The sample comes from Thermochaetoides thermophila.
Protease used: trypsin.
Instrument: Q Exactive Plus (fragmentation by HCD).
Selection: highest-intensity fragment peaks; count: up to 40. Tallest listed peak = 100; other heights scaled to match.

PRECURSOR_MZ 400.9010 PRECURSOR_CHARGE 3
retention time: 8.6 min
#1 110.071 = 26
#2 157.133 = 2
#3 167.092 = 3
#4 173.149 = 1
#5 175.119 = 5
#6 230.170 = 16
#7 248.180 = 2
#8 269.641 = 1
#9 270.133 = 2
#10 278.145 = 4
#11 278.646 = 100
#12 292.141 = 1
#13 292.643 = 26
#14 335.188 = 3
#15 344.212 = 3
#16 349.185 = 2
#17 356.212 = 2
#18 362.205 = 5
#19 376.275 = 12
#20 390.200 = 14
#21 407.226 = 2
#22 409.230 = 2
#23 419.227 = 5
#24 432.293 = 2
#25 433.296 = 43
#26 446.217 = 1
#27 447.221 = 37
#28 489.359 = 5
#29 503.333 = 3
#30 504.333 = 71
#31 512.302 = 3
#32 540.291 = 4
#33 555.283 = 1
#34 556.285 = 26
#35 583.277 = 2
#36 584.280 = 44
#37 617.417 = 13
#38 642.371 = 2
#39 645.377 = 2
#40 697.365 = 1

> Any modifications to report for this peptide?
Yes, a TMT 6/10/11-plex tag on the N-terminus, carbamidomethylation on C1 and a TMT 6/10/11-plex tag on K7.

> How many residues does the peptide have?
7 residues.

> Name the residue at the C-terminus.
It is lysine (K).

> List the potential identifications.
[TMT6plex]-C[Carbamidomethyl]GHLAGK[TMT6plex] (secure)

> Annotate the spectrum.
376.275 [y1] | 433.296 [y2] | 504.333 [y3] | 617.417 [y4] | 390.200 [b1] | 447.221 [b2] | 584.280 [b3] | 292.643 [b3^2+] | 697.365 [b4] | 349.185 [b4^2+] | 362.205 [a1] | 419.227 [a2] | 556.285 [a3] | 110.071 [Imm-H] | 230.170 [tag ion]